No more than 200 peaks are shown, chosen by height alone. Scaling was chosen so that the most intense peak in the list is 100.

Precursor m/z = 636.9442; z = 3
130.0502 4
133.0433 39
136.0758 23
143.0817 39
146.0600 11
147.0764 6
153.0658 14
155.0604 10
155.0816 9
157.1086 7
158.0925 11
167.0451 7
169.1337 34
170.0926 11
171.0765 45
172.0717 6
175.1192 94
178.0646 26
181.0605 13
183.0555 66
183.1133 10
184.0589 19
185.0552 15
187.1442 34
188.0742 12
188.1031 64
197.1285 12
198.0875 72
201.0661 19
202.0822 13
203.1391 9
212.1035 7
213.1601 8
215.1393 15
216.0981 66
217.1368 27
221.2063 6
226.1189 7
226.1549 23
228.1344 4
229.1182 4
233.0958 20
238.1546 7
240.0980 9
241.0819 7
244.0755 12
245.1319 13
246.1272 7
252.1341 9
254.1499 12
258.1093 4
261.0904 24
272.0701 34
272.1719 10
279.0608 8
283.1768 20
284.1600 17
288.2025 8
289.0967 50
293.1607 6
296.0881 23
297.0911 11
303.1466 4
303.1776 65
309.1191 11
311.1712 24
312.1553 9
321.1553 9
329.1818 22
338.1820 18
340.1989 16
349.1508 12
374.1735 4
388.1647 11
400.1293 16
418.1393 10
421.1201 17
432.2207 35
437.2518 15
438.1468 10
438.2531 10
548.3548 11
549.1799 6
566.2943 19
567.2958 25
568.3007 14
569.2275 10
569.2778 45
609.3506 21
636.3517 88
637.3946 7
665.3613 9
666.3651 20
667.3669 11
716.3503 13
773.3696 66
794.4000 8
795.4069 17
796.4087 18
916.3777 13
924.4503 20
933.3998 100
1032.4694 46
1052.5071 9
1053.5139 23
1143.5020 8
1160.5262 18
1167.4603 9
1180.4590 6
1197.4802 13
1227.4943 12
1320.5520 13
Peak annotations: {"933.3998": "y7", "175.1192": "y1", "198.0875": "b2-H2O", "773.3696": "y6", "216.0981": "b2", "303.1776": "y2", "188.1031": "a2", "1032.4694": "y8", "569.2778": "y4", "133.0433": "immonium C(cam)", "432.2207": "y3", "311.1712": "b3-H2O", "329.1818": "b3", "1160.5262": "y9", "421.1201": "internal MEC[+57.0215]", "400.1293": "internal EC[+57.0215]Q-H2O", "716.3503": "y5", "916.3777": "y7-NH3", "1320.5520": "y10", "388.1647": "internal C[+57.0215]QV", "158.0925": "y1-NH3", "418.1393": "internal EC[+57.0215]Q", "312.1553": "b3-NH3", "1143.5020": "y9-NH3", "157.1086": "y1-H2O", "549.1799": "internal MEC[+57.0215]Q", "374.1735": "internal IME"}
Interpretation: NTIMEC[+57.0215]QVC[+57.0215]GFHEQR
Reliability: 0.99
PTMs: carbamidomethylation on C6 and carbamidomethylation on C9 | Molecular formula: C77H121N25O26S3 | Bonds covered: 12 of 14 | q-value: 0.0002 | Protein match: Thrombospondin-3 (THBS3, A0A5F5PWI9) | Organism: Equus caballus | Precursor neutral mass: 1907.811 Da | Stretches of unproven order: N1-T2, M4-E5

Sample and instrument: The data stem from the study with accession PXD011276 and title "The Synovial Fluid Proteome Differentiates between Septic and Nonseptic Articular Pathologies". The sample was taken from Equus caballus. Sample conditions: material: synovial fluid; health: osteoarthritis; extract: ProteoMiner low-abundance protein enrichment, on-bead tryptic digest. The protein sample was treated with trypsin for digestion. Which instrument? Q Exactive.